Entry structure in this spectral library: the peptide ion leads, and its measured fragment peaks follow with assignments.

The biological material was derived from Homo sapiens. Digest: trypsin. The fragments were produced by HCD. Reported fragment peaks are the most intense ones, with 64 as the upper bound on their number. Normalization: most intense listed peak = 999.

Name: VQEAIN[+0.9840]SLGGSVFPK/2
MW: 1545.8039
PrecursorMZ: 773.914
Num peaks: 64
117.104 324
117.110 19
120.083 41 Imm-F
129.104 57 y1-18
136.078 30
147.115 97 y1
152.073 22
182.463 20
194.085 87
200.142 49 a2
201.089 31 int. EA
211.110 380 b2-17
217.136 22
226.158 94 y2-18
228.137 999 b2
229.120 24 int. IN[+0.9840]
241.085 38
244.169 598 y2
258.112 202 int. QE
277.158 41
278.269 22
283.143 26
284.092 24
301.155 35 int. GGSV
311.140 35 int. QEA-18
312.123 31
313.030 26
314.174 43 int. EAI
329.150 200 int. QEA
357.181 475 b3
391.239 360 y3
397.214 102
411.192 48 b4-17
413.134 40
428.219 406 b4
441.967 27
442.239 31
450.772 34
490.306 30 y4
491.315 27
541.307 47 b5
577.342 45 y5
598.292 44
611.335 37
634.364 118 y6
691.387 524 y7
715.376 35 y14-18^2+
745.352 36
804.469 113 y8
891.505 340 y9
893.487 32
989.525 45
1006.534 859 y10
1007.720 33
1034.256 29
1047.702 29
1119.619 371 y11
1190.653 334 y12
1192.674 38
1301.689 59 y13-18
1302.672 37 y13-17
1319.708 541 y13
1320.702 552 y13 isotope
1431.743 40
How sure: 99%

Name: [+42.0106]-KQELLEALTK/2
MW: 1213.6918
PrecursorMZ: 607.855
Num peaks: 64
101.072 90 Imm-Q
102.056 71 Imm-E
110.072 253
120.081 654
125.108 148
126.092 331
129.103 412 y1-18
130.087 200 y1-17
133.065 84
136.076 211
143.118 97 a1
147.113 334 y1
153.103 88
157.134 103 int. AL-28
171.113 367 b1
171.149 268
175.120 92
176.107 113
183.149 199
185.129 91 int. AL
187.072 78
187.108 114
187.144 69 int. LT-28
199.144 89
201.124 128
211.144 81
215.067 163
215.139 88 int. LT
219.150 86
221.129 126
226.119 70
230.150 102 y2-18
238.119 68
239.095 81
243.134 79 int. EL
248.161 321 y2
264.134 73
281.161 70
282.145 99 b2-17
299.171 84 b2
361.245 103 y3
432.283 149 y4
455.239 71
513.796 152 y9-18^2+
561.324 131 y5
576.302 75
577.328 69
578.337 106
590.336 103
590.837 126
598.850 249 prec-18^2+
599.342 999 prec-17^2+
674.408 131 y6
687.374 82
766.401 73 b6-17
787.494 194 y7
804.886 73
837.440 98 b7-17
847.909 76
854.467 115 b7
904.416 85
916.537 481 y8
1027.570 112 y9-17
1044.595 227 y9
How sure: 99%

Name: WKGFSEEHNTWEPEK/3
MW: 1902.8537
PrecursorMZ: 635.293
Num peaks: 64
101.071 71
102.055 98 Imm-E
110.071 228 Imm-H
120.081 203 Imm-F
129.102 999 y1-18
130.065 118
130.086 175 y1-17
132.081 82
136.075 166
143.081 56
143.118 74
147.112 394 y1
158.060 110
159.091 644 Imm-W
169.097 70
170.060 319
171.112 147
173.128 60
174.087 75
175.119 80
177.102 54
199.108 65
201.123 214
202.082 92
213.087 66
216.097 59
226.118 90
226.154 58
227.102 151
229.118 251
240.134 113
244.165 87
258.144 72 y2-18
270.159 228
298.154 396 b2-17
300.155 95
306.158 82
315.181 68 b2
355.196 58 y3-18
372.223 55
373.207 599 y3
483.759 170
522.287 138
528.753 88
556.268 69
570.371 265
571.345 70
586.846 103
620.283 94
693.301 102 y11^2+
767.335 62
786.339 67 y13-18^2+
786.838 79 y13-17^2+
789.376 63 y6
795.345 454 y13^2+
815.454 101
837.396 54
859.394 121 y14^2+
881.469 58
903.423 106 y7
930.480 125
1040.480 60 y8
1043.564 134
1217.482 81
How sure: 99%